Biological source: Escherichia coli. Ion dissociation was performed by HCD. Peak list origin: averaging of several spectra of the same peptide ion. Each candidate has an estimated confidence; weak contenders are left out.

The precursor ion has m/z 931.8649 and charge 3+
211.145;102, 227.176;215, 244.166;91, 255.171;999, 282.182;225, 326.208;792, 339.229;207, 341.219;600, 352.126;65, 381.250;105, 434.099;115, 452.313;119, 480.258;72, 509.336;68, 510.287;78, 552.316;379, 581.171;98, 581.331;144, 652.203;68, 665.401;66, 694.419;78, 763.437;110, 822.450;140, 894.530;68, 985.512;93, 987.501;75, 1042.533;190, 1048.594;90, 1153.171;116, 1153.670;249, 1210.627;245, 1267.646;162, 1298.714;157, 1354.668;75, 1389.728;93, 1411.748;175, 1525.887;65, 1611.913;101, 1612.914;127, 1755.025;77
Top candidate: [Formyl]-LIAYPIAVEALSLIYNKDLLPNPPK (prob. 90%)
PTMs: formylation on the N-terminus
Theoretical neutral mass: 2792.5728 Da
Intensity explained: 64%
Bonds covered: 9 of 24
Source protein: Maltose/maltodextrin-binding periplasmic protein (malE, P0AEX9)
Fragment annotation:
211.145: int(PI)
227.176: a2
244.166: y2
255.171: b2
282.182: int(PIA)
326.208: b3
341.219: y3
381.250: int(PIAV)
510.287: int(PIAVE)
552.316: y5
581.331: int(PIAVEA)
665.401: y6
1153.171: y21++
1153.670: y21++ isotope
1298.714: y11
1611.913: y14
1612.914: y14 isotope